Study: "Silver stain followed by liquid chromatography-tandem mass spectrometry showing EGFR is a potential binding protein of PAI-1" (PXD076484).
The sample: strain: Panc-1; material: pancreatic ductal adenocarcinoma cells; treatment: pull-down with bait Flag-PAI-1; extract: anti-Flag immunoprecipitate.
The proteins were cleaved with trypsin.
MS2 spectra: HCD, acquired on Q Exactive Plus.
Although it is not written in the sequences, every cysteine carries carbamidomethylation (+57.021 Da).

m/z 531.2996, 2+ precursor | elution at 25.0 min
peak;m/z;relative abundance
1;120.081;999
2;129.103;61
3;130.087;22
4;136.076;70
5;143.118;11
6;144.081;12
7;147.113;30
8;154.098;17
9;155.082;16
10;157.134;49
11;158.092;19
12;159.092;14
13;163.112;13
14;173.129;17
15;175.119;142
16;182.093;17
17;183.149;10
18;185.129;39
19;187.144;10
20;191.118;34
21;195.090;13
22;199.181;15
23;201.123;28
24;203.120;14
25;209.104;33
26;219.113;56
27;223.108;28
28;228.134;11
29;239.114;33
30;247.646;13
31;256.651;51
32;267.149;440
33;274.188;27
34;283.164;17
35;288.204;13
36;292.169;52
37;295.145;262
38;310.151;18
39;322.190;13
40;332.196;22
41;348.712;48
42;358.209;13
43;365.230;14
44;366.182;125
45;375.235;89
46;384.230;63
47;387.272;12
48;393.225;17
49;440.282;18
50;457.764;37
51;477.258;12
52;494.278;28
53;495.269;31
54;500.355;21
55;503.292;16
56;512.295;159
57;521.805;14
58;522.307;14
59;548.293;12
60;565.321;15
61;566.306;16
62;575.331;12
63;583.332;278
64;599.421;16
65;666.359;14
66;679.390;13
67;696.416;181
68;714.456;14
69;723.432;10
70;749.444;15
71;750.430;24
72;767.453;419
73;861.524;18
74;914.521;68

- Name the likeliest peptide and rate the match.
  FFKVLHDR 85%; alternatively other 15%

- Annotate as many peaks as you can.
  120.081 -> immonium F, 267.149 -> a2, 767.453 -> y6, 295.145 -> b2, 175.119 -> y1, 914.521 -> y7, 384.230 -> y6(2+), 457.764 -> y7(2+), 750.430 -> y6-17, 158.092 -> y1-17, 749.444 -> y6-18, 522.307 -> b4

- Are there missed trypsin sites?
  Missed cleavages: 1; C-terminal to K3.

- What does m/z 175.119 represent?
  Peak m/z 175.119 -> y1: the last residue (R), charge 1+.

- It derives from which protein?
  Inositol 1,4,5-trisphosphate-gated calcium channel ITPR3 (ITPR3, Q14573), residues 1785 to 1792.